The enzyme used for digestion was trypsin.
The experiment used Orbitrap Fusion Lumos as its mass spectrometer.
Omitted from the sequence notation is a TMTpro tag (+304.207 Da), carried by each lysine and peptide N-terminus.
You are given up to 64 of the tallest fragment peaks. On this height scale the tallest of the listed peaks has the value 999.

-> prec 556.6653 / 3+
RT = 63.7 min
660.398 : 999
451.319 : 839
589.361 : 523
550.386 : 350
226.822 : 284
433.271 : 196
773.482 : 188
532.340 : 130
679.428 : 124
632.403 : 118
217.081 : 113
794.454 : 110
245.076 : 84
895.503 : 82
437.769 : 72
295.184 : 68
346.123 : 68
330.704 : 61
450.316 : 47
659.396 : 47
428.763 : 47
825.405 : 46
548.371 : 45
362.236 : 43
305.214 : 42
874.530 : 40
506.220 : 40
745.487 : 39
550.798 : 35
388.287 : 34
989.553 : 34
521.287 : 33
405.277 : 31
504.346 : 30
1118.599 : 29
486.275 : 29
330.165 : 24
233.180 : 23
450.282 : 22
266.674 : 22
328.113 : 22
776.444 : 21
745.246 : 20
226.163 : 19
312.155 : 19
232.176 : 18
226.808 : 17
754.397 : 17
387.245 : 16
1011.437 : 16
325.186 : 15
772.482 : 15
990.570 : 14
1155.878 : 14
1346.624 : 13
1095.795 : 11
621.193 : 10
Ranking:
1) GAVGALTDEVK (0.99)
PTMs: only the fixed ones
Chemical formula: C61[13C]14H128N14[15N]4O23
Calculated mass: 1666.9751 Da
Explained intensity: 79%
Fragment ions: 217.081 is internal TD, 226.163 is y1^2, 245.076 is internal DE, 305.214 is tag ion, 312.155 is internal LTD-18, 328.113 is internal TDE-18, 330.165 is internal LTD, 346.123 is internal TDE, 362.236 is b1, 405.277 is a2, 433.271 is b2, 451.319 is y1, 504.346 is a3, 532.340 is b3, 550.386 is y2, 589.361 is b4, 632.403 is a5, 660.398 is b5, 679.428 is y3, 745.487 is a6, 773.482 is b6, 776.444 is y4-18, 794.454 is y4, 874.530 is b7, 895.503 is y5, 989.553 is b8, 990.570 is y6-18, 1118.599 is b9